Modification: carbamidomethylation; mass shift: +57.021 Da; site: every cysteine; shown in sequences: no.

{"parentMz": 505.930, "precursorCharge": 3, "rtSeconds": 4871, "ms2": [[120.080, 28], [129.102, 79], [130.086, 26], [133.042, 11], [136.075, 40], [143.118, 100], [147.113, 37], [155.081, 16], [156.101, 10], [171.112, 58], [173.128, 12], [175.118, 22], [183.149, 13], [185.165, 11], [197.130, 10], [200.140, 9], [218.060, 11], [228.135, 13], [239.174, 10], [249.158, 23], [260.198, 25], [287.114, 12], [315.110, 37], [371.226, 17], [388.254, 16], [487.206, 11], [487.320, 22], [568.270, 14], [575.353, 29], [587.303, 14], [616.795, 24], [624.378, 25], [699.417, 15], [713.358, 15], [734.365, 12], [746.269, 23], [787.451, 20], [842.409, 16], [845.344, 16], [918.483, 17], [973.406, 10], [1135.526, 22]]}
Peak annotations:
ion	m/z
a2	143.118
y1-H2O	129.102
b2	171.112
Y immonium	136.075
y1	147.113
PGC internal	315.110
y1-NH3	130.086
y2	260.198
y5	624.378
y10²⁺	616.795
PGCMYH internal	746.269
y4	487.320
y9	1135.526
y6	787.451
y7	918.483
y3-NH3	371.226
PG internal	155.081
y3	388.254
y9²⁺	568.270
VQ internal	228.135
C(cam) immonium	133.042
GC internal	218.060
VQ-CO internal	200.140
Candidate: GLLPGCMYHVQLK
How sure: very strong, 99%
Runners-up: nothing close
Modifications: only the fixed ones
Formula: C68H110N18O17S2
Calculated mass: 1514.7738 Da
Intensity explained: 70%
Bonds covered: 10 of 12
Source protein: Nodal modulator 1 (Nomo1, D3ZSA9)
Residues: 999-1011
Protein's organism: Rattus norvegicus

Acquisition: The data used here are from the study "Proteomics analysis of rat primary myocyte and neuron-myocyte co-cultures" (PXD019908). Biological source: Rattus norvegicus. The peptides result from digestion with trypsin. What were the spectra measured on? Q Exactive.